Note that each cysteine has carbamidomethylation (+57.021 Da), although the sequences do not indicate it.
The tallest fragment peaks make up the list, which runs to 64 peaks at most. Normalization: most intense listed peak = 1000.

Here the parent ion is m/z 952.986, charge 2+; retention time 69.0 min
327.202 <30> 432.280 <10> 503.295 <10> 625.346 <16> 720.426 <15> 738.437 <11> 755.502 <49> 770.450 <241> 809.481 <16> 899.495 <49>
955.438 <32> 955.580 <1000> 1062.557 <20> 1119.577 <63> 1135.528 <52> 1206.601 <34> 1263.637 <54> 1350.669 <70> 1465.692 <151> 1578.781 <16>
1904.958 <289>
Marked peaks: 503.295 -> y4 | 770.450 -> y7 | 899.495 -> y8 | 1062.557 -> y9 | 1119.577 -> y10 | 1206.601 -> y11 | 1263.637 -> y12 | 1350.669 -> y13 | 1465.692 -> y14 | 1578.781 -> y15 | 327.202 -> b3 | 1135.528 -> b11
Peptide: LVNIDSGSGYEPGLTQVR (prob. 99%)
Calculated monoisotopic mass: 1903.9640 Da
Intensity explained: 35%
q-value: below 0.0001
Observed mass: 1903.957 Da
Order not fixed by the main ion series: L1-N3, P12-L14, T15-R18

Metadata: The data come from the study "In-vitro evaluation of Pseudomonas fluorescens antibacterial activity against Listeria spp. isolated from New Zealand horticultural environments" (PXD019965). The sample originates from Pseudomonas fluorescens. Conditions of this sample: material: cells; medium: BHI broth; time: 24 h growth; extract: whole-cell lysate, tryptic digest. Protease used: trypsin. Note that the instrument was TripleTOF 6600.